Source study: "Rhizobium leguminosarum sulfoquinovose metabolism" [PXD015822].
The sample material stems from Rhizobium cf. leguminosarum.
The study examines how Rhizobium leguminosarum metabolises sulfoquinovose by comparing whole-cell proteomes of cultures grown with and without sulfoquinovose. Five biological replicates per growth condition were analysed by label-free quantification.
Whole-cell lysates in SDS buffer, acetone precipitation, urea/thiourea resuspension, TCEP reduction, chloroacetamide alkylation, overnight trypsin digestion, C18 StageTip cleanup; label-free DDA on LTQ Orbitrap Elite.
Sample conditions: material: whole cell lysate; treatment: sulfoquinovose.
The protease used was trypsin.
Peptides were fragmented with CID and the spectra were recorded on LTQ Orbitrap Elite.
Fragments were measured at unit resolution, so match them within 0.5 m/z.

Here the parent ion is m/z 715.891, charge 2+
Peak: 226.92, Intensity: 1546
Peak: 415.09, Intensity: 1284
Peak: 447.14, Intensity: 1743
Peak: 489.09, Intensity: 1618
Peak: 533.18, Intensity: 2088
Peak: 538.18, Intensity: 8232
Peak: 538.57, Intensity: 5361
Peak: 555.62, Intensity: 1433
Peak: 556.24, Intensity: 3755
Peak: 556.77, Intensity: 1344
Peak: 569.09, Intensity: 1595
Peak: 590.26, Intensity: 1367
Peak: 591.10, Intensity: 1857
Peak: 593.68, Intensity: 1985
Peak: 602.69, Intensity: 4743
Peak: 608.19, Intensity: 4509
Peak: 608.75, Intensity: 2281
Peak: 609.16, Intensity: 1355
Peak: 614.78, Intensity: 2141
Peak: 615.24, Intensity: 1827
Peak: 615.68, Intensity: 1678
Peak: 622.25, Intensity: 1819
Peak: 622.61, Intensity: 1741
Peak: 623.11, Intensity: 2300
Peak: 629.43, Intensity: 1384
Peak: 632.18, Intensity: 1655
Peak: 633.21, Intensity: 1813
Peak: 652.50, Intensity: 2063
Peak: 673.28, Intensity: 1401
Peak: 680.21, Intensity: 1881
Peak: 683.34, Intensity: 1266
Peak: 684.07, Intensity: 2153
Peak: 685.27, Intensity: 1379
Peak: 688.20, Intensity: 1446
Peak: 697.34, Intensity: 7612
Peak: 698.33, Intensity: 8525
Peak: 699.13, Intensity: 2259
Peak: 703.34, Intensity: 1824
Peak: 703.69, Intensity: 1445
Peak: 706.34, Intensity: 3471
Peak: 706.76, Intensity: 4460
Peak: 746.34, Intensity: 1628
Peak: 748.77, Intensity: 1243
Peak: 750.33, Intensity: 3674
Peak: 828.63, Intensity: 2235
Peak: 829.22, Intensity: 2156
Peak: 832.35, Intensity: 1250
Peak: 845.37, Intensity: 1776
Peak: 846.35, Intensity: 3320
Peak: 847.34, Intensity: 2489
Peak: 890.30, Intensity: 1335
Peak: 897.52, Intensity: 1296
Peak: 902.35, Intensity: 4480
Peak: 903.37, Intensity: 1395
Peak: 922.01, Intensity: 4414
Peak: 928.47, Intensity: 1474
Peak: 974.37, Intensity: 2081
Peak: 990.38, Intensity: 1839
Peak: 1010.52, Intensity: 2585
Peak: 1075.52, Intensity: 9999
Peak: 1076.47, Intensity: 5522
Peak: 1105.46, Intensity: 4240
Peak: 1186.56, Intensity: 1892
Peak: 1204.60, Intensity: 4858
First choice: IIVDGTELTNDLK, fairly high, 90%
Modified residues: none; Elemental formula: C62H107N15O23; Calculated mass: 1429.7664 Da; Intensity explained: 16%; Cleavages seen: 7 of 12; Observed mass: 1429.767 Da
Annotated peaks:
| m/z | ion |
|---|---|
| 489.09 | y4 |
| 590.26 | y5 |
| 602.69 | y11^2 |
| 703.34 | y6 |
| 706.76 | precursor-H2O^2 |
| 832.35 | y7 |
| 990.38 | y9 |
| 1105.46 | y10 |
| 1186.56 | y11-H2O |
| 1204.60 | y11 |